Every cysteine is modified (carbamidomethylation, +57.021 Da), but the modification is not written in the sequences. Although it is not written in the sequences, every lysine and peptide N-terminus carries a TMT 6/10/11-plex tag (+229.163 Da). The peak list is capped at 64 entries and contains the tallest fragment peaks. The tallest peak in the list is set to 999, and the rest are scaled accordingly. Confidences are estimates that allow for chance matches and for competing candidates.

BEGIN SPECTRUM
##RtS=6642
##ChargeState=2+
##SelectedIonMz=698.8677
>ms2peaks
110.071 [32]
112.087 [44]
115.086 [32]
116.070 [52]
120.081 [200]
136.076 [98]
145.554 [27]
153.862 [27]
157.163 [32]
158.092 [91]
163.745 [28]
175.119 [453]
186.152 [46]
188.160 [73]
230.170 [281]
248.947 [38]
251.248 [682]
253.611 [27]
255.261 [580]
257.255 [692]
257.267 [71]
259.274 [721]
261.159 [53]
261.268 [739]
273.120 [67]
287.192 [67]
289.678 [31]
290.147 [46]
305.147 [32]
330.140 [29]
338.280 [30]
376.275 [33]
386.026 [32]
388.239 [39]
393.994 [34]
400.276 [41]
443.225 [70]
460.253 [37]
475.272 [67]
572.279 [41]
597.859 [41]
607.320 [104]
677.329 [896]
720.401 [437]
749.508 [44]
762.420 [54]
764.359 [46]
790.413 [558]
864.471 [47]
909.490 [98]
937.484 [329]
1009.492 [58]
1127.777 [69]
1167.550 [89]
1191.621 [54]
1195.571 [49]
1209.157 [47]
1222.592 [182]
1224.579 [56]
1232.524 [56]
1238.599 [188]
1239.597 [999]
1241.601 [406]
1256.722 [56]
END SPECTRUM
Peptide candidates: {"GTSSDLFLGDR": 0.99}
Modifications: only the fixed ones | Chemical formula: C57[13C]4H98N15[15N]O21 | Calculated monoisotopic mass: 1395.7197 Da | Bond coverage: 8 of 10 | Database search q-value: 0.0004 | Taxon: Mytilus galloprovincialis | Order not fixed by the main ion series: S4-D5, L8-G9
Marked peaks:
ion	m/z
y_1	175.119
y_2	290.147
y_4	460.253
y_5	607.320
y_6	720.401
y_9	1009.492
b_1	287.192
b_2	388.239
b_3	475.272
b_5	677.329
b_6	790.413
b_7	937.484
y_1-NH3	158.092
y_2-NH3	273.120
y_3-NH3	330.140
y_4-NH3	443.225
a_6	762.420
a_7	909.490
imm. R-NH3	112.087
imm. F	120.081
tag ion	230.170

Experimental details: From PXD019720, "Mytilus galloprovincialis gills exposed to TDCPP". Species of origin: Mytilus galloprovincialis. Sample details: run type: fraction series; material: gills; mixed conditions: control, solvent control (acetone) and TDCPP 10 µg/L at 7 and 28 days; extract: high pH reversed-phase peptide fraction; fraction: fraction 3. Proteins were digested with trypsin. Instrument of acquisition: LTQ Orbitrap Elite.